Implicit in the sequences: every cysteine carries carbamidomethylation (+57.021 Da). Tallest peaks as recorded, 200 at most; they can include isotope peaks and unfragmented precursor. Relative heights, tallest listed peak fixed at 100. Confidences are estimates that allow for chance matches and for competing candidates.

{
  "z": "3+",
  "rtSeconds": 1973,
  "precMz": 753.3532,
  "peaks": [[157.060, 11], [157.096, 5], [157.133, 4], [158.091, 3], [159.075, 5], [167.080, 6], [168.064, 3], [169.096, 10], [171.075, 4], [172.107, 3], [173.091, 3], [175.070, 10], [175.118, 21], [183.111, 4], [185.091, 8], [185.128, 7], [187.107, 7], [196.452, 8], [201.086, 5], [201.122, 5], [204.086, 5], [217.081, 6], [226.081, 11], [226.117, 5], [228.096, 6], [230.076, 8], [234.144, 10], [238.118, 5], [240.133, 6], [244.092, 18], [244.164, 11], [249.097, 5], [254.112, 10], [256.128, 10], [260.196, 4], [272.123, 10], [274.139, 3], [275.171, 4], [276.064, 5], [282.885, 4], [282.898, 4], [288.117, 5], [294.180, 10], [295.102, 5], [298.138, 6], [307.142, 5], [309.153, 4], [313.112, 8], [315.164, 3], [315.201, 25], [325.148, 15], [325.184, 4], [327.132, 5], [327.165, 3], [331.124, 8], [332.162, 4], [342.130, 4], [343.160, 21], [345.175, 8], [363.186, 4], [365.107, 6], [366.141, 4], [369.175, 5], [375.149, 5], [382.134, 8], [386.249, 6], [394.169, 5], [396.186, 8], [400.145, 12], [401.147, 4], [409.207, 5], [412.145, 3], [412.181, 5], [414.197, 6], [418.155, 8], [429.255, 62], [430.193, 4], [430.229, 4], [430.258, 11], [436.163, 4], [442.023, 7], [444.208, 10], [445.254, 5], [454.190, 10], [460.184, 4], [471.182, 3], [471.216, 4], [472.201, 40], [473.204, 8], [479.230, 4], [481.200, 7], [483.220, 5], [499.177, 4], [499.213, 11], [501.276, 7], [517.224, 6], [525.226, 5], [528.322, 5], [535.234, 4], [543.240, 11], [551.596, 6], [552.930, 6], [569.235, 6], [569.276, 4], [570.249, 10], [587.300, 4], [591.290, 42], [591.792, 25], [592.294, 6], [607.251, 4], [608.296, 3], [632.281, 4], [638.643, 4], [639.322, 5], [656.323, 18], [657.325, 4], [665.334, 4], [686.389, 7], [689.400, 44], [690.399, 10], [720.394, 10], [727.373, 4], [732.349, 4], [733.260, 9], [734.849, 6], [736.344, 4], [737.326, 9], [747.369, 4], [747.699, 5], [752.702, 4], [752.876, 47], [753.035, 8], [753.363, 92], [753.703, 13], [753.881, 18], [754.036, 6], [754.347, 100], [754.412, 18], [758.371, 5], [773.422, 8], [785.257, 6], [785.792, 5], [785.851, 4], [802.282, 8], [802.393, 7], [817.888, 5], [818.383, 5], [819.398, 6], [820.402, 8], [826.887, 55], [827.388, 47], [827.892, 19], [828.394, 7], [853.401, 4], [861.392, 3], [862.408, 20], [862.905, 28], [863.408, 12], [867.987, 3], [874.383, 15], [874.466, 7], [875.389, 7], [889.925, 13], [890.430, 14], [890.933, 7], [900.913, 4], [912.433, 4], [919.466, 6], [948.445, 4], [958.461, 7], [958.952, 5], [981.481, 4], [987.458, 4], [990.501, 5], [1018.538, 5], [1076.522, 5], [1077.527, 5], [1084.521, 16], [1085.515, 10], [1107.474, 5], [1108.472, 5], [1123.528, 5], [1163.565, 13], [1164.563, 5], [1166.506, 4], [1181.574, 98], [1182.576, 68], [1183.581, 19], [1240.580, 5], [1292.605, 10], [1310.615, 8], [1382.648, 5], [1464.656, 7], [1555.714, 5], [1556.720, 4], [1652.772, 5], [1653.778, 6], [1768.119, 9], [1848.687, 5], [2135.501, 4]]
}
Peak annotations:
234.144: y(2) +SK
363.186: y(3) +E
737.326: y(7)
874.383: y(8) +H
1084.521: y(10) +PI
1181.574: y(11) +P
591.290: y(11)(2+)
1310.615: y(12) +E
734.849: y(14)(2+) +SA
1555.714: y(15) +S
1652.772: y(16) +P
826.887: y(16)(2+)
862.408: y(17)(2+) +A
175.070: b(2) +SS
436.163: b(5) +SSS
535.234: b(6) +V
345.175: y(3)-H2O
173.091: y(3)-H2O(2+)
1163.565: y(11)-H2O
1292.605: y(12)-H2O
817.888: y(16)-H2O(2+)
853.401: y(17)-H2O(2+)
157.060: b(2)-H2O
244.092: b(3)-H2O
331.124: b(4)-H2O
418.155: b(5)-H2O
517.224: b(6)-H2O
238.118: int APS-H2O
254.112: int PSS-H2O
256.128: int APS
272.123: int PSS
274.139: int SSV
288.117: int SAE
298.138: int AEP
343.160: int APSS
375.149: int SSAE
445.254: int PPIH
472.201: int PSSAE
473.204: int PSSAE M+1
591.792: y(11)(2+) M+1
592.294: y(11)(2+) M+2
818.383: y(16)-H2O(2+) M+1
827.388: y(16)(2+) M+1
827.892: y(16)(2+) M+2
828.394: y(16)(2+) M+3
862.905: y(17)(2+) M+1
863.408: y(17)(2+) M+2
875.389: y(8) M+1
1164.563: y(11)-H2O M+1
1182.576: y(11) M+1
1183.581: y(11) M+2
1556.720: y(15) M+1
1653.778: y(16) M+1
Best match: SSSSSVAPSSAEPPIHTASDESK - 99%
Monoisotopic mass: 2257.0346 Da | Bonds covered: 13 of 22 | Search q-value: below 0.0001 | Protein's organism: Sparus aurata | Observed mass: 2257.038 Da | Order not fixed by the main ion series: S10-A11, P14-I15, T17-D20, S22-K23

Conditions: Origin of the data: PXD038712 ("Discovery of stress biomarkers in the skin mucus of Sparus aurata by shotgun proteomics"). Sample from Sparus aurata. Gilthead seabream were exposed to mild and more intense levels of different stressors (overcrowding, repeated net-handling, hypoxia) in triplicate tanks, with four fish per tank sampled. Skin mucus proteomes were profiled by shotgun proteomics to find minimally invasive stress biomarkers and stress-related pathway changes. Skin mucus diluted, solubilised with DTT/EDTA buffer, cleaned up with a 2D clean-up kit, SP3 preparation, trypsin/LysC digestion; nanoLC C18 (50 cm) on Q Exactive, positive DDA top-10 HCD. Recorded for this sample: material: skin mucus; treatment: hypoxia. The enzyme used for digestion was trypsin. The experiment used Q Exactive as its mass spectrometer.